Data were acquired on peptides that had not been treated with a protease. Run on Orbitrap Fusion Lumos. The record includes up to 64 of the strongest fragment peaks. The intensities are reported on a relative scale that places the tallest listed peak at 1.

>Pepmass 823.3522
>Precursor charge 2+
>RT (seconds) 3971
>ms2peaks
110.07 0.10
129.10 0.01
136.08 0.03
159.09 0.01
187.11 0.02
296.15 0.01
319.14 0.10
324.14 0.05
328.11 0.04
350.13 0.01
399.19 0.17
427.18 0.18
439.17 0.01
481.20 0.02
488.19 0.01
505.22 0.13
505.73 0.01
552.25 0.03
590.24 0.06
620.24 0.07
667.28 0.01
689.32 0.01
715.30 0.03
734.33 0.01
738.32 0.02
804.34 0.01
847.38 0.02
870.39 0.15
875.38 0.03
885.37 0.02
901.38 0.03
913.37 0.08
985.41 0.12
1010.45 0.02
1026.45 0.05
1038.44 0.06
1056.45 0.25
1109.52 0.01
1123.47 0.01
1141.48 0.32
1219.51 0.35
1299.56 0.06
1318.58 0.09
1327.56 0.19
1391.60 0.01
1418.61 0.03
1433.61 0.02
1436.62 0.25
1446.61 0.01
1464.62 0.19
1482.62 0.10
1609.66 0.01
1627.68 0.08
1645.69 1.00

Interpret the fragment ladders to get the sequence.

The neutral mass of the precursor (m/z 823.3522, 2+) is 1644.690 Da.

Reading the y ions from the C-terminus, with water plus a proton (19.018) as the start:
y2 319.14: +300.12 = a gap consistent with H + Y, or N + W
y3 505.22: +186.08 = W
y4 620.24: +115.02 = D
y6 870.39: +250.15 = a gap consistent with H + L/I
y7 985.41: +115.02 = D
y8 1056.45: +71.04 = A
y9 1219.51: +163.06 = Y
y10 1318.58: +99.07 = V
y11 1433.61: +115.03 = D
Subtracting the last y ion from MH+: 212.09 = a gap consistent with D + P

In the b series, reading runs from the N-terminus and begins at a proton (1.007):
b? 328.11: +327.10 = a gap, left open
b? 427.18: +99.07 = V
b? 590.24: +163.06 = Y
b? 913.37: +323.13 = a gap consistent with H + W
b? 1026.45: +113.08 = L/I
b? 1141.48: +115.03 = D
b? 1327.56: +186.08 = W
b? 1464.62: +137.06 = H
Whole peptide (MH+, less water) minus the last b ion: 163.07 = Y

The complement of y 870.39 lies 137.06 from b 913.37: H

These singly charged ions give only part of the sequence: <212.09>DVYADHLDWHY. I and L are not distinguished.

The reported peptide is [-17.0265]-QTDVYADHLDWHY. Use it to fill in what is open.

212.09 = [-17.0265]-QT (calculated 212.080)
Whole peptide: calculated 1644.684 Da, measured 1644.690.

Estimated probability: 99%
Identified fragments: 319.14 (y2); 505.22 (y3); 620.24 (y4); 870.39 (y6); 985.41 (y7); 1056.45 (y8); 1219.51 (y9); 1318.58 (y10); 1433.61 (y11); 328.11 (b3); 427.18 (b4); 590.24 (b5); 913.37 (b8); 1026.45 (b9); 1141.48 (b10); 1327.56 (b11); 1464.62 (b12); 1038.44 (y8-H2O); 1123.47 (b10-H2O); 1446.61 (b12-H2O); 399.19 (a4); 885.37 (a8); 1299.56 (a11); 1436.62 (a12); 1645.69 (precursor); 296.15 (WH-CO internal); 324.14 (WH internal); 350.13 (YAD internal); 439.17 (DWH internal); 481.20 (DHLD internal); 110.07 (immonium H); 136.08 (immonium Y); 159.09 (immonium W)